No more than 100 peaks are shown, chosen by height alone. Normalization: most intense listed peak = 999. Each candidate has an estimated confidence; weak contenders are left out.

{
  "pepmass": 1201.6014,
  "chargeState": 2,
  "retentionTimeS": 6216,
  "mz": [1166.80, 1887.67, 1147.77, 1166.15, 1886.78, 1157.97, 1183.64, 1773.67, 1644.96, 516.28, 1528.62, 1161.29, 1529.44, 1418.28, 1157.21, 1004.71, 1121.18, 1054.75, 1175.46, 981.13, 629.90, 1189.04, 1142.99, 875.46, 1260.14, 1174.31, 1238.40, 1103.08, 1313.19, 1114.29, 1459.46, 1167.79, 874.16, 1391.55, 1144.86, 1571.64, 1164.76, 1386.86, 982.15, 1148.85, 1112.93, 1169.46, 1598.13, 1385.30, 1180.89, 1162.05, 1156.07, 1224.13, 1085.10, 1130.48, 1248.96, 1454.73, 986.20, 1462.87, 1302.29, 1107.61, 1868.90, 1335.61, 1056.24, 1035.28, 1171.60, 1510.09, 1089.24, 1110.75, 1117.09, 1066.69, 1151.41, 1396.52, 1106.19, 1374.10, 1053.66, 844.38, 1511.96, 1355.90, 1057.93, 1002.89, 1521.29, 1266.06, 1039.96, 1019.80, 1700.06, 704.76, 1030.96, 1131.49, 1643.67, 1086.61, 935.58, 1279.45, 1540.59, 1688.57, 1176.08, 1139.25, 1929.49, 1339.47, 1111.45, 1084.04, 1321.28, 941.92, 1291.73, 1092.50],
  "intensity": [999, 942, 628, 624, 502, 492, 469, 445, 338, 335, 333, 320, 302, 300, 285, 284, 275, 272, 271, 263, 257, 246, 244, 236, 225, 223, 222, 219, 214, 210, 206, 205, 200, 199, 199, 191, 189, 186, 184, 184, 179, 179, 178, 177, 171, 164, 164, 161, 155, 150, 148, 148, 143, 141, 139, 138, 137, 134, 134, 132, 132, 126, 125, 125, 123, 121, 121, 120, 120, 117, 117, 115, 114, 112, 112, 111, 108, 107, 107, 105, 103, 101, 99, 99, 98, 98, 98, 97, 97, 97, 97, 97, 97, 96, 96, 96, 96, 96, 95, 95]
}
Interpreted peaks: 516.28 y5; 1528.62 y15; 1643.67 y16 +D; 874.16 b8; 1571.64 b15; 1773.67 b17 +TT; 1886.78 b18 +L; 1529.44 y15 isotope
Peptide: VC[+57.0215]TLAITDPGDSDIITTLPEATV [probable]
Mods: carbamidomethylation on C2 | Formula: C103H172N24O39S | Monoisotopic mass: 2401.1934 Da | Precursor mass error: -2.2 ppm | Share of listed intensity explained: 12% | Backbone bonds with an ion: 5 of 22 | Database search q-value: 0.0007 | Source protein: Large ribosomal subunit protein eL30 (PIBRA_LOCUS7426, A0A9P0TLP9) | Location: 91-113 | Neutral mass: 2401.188 Da | Residues the ladder does not order: V1-T7, P9-I15, P19-V23

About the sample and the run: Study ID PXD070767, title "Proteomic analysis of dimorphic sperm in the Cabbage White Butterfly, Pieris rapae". The biological source of the sample is Pieris rapae rapae. For digestion, trypsin was used. Mass spectrometer: Orbitrap Fusion Lumos. Fragmentation method: CID. Expect fragment mass errors of up to 0.5 m/z.